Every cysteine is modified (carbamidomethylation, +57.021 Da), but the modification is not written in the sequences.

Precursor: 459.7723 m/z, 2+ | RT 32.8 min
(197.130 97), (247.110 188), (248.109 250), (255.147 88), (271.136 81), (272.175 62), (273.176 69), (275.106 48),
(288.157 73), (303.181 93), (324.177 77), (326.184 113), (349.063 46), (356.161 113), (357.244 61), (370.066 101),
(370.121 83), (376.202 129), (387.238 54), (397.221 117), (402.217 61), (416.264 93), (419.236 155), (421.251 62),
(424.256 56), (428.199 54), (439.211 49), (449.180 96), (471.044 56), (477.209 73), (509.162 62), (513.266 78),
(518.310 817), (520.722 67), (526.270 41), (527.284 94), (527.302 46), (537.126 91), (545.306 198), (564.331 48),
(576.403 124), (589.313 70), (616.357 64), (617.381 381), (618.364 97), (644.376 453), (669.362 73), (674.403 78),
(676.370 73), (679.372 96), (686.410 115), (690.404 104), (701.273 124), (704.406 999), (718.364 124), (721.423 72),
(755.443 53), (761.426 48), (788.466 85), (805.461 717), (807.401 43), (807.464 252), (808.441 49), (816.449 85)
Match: ITSVVFPR
Assignment confidence: 0.99
Alternative assignments: none found
Mods: none | Precursor error: -3.7 ppm | Protein: Type I restriction-modification system restriction subunit (CCNA_00659, A0A0H3C5A5) | Location: 271-278 | Organism: Caulobacter vibrioides | Residues the ladder does not order: P7-R8
Peak assignments:
(197.130 97) <b2-18>, (247.110 188) <?>, (248.109 250) <?>, (255.147 88) <y2-17>, (271.136 81) <?>, (272.175 62) <y2>, (273.176 69) <?>, (275.106 48) <?>,
(288.157 73) <internal TSV>, (303.181 93) <?>, (324.177 77) <?>, (326.184 113) <?>, (349.063 46) <?>, (356.161 113) <?>, (357.244 61) <?>, (370.066 101) <?>,
(370.121 83) <?>, (376.202 129) <?>, (387.238 54) <?>, (397.221 117) <?>, (402.217 61) <y3-17>, (416.264 93) <?>, (419.236 155) <y3>, (421.251 62) <?>,
(424.256 56) <?>, (428.199 54) <?>, (439.211 49) <?>, (449.180 96) <?>, (471.044 56) <?>, (477.209 73) <?>, (509.162 62) <?>, (513.266 78) <?>,
(518.310 817) <y4>, (520.722 67) <?>, (526.270 41) <?>, (527.284 94) <?>, (527.302 46) <?>, (537.126 91) <?>, (545.306 198) <?>, (564.331 48) <?>,
(576.403 124) <?>, (589.313 70) <?>, (616.357 64) <?>, (617.381 381) <y5>, (618.364 97) <?>, (644.376 453) <?>, (669.362 73) <?>, (674.403 78) <?>,
(676.370 73) <?>, (679.372 96) <?>, (686.410 115) <y6-18>, (690.404 104) <?>, (701.273 124) <?>, (704.406 999) <y6>, (718.364 124) <?>, (721.423 72) <?>,
(755.443 53) <?>, (761.426 48) <?>, (788.466 85) <?>, (805.461 717) <y7>, (807.401 43) <?>, (807.464 252) <?>, (808.441 49) <?>, (816.449 85) <?>

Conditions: The sample was sourced from Caulobacter vibrioides NA1000. Recorded for this sample: strain: NA1000; material: whole cells. Proteolytic enzyme: trypsin. Instrument for these spectra: timsTOF Pro.